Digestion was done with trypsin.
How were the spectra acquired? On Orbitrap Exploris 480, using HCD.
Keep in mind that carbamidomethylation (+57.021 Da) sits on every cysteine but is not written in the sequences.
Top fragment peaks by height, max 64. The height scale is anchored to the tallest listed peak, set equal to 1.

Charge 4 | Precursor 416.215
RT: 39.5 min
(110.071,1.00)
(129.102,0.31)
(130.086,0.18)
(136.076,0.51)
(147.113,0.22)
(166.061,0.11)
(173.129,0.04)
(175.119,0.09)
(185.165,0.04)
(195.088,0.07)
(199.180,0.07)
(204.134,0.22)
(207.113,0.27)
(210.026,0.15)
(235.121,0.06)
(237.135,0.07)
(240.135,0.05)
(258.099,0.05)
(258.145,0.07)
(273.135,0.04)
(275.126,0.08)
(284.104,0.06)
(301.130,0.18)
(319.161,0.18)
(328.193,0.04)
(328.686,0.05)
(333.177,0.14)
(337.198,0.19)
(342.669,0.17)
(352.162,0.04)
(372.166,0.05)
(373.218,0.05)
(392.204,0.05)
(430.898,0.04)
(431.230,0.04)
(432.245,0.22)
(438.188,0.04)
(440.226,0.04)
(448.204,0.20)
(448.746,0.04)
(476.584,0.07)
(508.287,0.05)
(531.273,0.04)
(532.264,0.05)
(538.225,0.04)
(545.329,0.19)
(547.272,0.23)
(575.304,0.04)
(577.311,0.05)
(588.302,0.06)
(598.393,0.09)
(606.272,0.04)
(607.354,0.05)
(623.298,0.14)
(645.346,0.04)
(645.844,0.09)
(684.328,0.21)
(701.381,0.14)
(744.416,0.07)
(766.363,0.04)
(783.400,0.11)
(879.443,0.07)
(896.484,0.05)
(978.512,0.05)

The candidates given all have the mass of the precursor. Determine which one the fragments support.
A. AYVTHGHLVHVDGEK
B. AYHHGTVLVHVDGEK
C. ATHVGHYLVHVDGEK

B

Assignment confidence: very strong
Identified fragments: 110.071 Imm-H, 129.102 y1-H2O, 130.086 y1-NH3, 136.076 Imm-Y, 147.113 y1, 195.088 internal HG, 207.113 a2, 237.135 internal VH, 258.145 y2-H2O, 273.135 internal YH-CO, 275.126 internal HH, 301.130 internal YH, 333.177 y3, 342.669 y6²⁺, 352.162 internal HVD, 372.166 b3, 392.204 y7²⁺, 430.898 y12³⁺, 431.230 y12³⁺ iso1, 438.188 internal YHH, 440.226 b8²⁺, 448.204 y4, 448.746 y8²⁺, 476.584 y13³⁺, 547.272 y5, 577.311 y11²⁺, 645.844 y12²⁺, 684.328 y6, 766.363 b7, 783.400 y7, 879.443 b8, 896.484 y8, 978.512 b9
Probably mixed in: KKDESIIIDGK, charge 3, m/z 415.91; its peaks: 204.134 y2, 319.161 y3, 432.245 y4, 545.329 y5, 588.302 b5, 701.381 b6